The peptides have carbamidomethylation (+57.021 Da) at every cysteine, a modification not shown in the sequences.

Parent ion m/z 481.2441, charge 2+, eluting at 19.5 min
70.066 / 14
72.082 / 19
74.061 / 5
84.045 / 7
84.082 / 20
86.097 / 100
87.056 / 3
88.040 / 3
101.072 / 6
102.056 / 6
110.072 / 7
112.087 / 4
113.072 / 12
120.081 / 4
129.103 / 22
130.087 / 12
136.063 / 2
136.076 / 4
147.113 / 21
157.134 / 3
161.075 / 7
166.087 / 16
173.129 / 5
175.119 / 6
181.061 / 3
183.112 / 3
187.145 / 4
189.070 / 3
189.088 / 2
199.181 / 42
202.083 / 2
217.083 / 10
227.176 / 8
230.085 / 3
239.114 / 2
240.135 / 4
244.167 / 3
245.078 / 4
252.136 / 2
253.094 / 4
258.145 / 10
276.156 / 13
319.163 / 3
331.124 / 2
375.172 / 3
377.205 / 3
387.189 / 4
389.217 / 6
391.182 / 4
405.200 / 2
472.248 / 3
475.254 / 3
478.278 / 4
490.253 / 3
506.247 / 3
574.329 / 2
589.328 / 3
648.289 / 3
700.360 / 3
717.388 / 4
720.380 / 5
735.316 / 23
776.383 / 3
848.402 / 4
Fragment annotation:
y1 +K: 147.113
y2 +E: 276.156
y3 +E: 405.200
y5 +NE: 648.289
y6 +S: 735.316
y7 +L: 848.402
b2 +LL: 227.176
y1-H2O: 129.103
y1-NH3: 130.087
y2-H2O: 258.145
y3-H2O: 387.189
a2: 199.181
internal-SN: 202.083
internal-SNE: 331.124
E-H2O immonium: 84.045
K-NH3 immonium: 84.082
L/I immonium: 86.097
N immonium: 87.056
E immonium: 102.056
Rank 1: LLSNEEEK
Match confidence: 99%
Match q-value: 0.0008
From protein: Cyclin-G-associated kinase (GAK, O14976)
Organism: Homo sapiens
Measured neutral mass: 960.474 Da
Order taken from the database: N4-E5

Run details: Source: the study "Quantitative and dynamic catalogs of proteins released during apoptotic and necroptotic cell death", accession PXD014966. Species sampled: Homo sapiens. The sample: time: 7 h; method: label-free. The proteins underwent trypsin digestion. Ions fragmented via HCD.